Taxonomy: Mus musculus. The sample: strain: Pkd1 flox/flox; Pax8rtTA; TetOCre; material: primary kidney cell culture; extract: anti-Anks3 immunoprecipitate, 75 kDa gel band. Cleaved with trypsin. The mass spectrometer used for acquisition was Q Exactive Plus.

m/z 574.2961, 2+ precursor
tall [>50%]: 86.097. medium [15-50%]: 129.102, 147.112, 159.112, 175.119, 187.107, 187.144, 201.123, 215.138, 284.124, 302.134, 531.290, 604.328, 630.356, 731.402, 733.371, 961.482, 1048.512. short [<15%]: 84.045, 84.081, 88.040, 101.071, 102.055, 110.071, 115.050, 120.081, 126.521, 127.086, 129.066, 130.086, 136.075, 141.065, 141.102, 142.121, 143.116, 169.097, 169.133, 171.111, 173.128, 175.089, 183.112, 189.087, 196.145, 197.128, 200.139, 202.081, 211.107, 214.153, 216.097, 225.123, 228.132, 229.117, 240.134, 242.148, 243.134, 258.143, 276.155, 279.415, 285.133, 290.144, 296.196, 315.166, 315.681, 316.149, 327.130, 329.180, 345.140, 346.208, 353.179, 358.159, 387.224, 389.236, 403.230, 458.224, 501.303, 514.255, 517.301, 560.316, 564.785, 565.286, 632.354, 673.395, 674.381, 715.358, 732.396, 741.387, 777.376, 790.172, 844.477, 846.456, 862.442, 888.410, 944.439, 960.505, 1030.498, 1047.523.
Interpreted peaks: imm. L/I (86.097); a2 (159.112); y9 (1048.512); y6 (733.371); y8 (961.482); y5 (604.328); int(IQ[Deamidated]-28) (215.138); int(DI-28) (201.123); b3 (302.134); b2 (187.107); y1-18 (129.102); y1 (147.112); b3-18 (284.124); imm. K-17 (84.081); y7 (846.456); y3 (389.236); imm. Q (101.071); y6-18 (715.358); imm. E-18 (84.045); y2-18 (258.143); parent-18^2 (565.286); y1-17 (130.086); int(SQ) (216.097); int(IQ[Deamidated]) (243.134); y2 (276.155); int(Q[Deamidated]SQ-18) (327.130); int(DI) (229.117); imm. E (102.055); int(QL) (242.148); b2-18 (169.097); int(Q[Deamidated]SQ) (345.140); int(IQ[Deamidated]SQ) (458.224); int(SQL) (329.180); y9-18 (1030.498); int(SDI) (316.149); y4 (517.301); imm. D (88.040); int(QL-28) (214.153); int(DIQ[Deamidated]) (358.159)
First choice: VSDIQ[Deamidated]SQLEK - secure
Modified residues: deamidation on Q5
Chemical formula: C48H82N12O20
Cleavages seen: 9 of 9
From protein: ATP-dependent RNA helicase DDX18 (Ddx18, Q8K363)
Position in protein: 548-557
Protein's organism: Mus musculus
Residues the ladder does not order: none